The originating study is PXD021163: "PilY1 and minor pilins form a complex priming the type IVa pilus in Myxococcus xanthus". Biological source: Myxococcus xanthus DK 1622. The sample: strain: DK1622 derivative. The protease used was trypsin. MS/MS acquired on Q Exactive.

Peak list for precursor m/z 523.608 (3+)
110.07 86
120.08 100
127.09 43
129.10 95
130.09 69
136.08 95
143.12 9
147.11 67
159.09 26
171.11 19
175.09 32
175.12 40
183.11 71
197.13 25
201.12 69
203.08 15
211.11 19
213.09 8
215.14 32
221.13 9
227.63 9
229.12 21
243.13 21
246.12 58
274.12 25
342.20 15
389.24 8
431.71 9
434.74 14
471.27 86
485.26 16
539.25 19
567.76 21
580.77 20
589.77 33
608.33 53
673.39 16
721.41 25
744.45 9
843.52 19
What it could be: {"EVELETFLHPQAR": "very strong"}
Source protein: YdjC-like protein (MXAN_6314, Q1CYT4)
Neutral mass: 1567.802 Da
Labelled peaks:
mz,ion
120.08,imm. F
110.07,imm. H
471.27,y4
201.12,a2
608.33,y5
175.12,y1
721.41,y6
229.12,b2
211.11,b2-18
485.26,y8^2
342.20,VEL internal
434.74,y7^2